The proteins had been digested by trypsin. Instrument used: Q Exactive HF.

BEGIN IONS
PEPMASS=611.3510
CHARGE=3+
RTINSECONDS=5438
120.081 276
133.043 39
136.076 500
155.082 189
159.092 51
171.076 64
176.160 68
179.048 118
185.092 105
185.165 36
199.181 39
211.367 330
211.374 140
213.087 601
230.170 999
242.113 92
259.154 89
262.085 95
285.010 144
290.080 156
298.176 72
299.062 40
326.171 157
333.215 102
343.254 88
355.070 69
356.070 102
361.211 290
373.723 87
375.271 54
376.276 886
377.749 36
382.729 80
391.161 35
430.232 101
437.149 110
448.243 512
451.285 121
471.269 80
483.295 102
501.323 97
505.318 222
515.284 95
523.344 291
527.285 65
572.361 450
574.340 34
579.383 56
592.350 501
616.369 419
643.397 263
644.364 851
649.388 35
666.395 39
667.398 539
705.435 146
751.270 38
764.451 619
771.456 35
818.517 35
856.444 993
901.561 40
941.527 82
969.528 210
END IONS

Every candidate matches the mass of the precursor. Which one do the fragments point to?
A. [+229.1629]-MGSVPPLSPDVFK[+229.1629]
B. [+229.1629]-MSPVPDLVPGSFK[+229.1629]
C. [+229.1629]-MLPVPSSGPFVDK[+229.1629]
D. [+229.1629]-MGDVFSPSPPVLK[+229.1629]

B
A count of matched b and y ions gives 3 for A, 10 for B, 3 for C and 2 for D.

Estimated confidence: 99%
Annotation: whole tag 230.17, b_6 856.44, y_1 376.28, b_4 644.36, y_5 764.45, PD internal 213.09, y_4 667.40, b_2 448.24, a_4 616.37, y_2 523.34, b_1 361.21, imm(F) 120.08, b_7 969.53, PG internal 155.08, PDL internal 326.17, SP internal 185.09, a_1 333.22, b_2-H2O 430.23, PGS internal 242.11, y_5-H2O 2+ 373.72, a_7 941.53, y_5 2+ 382.73, b_3-H2O 527.29, y_4-H2O 649.39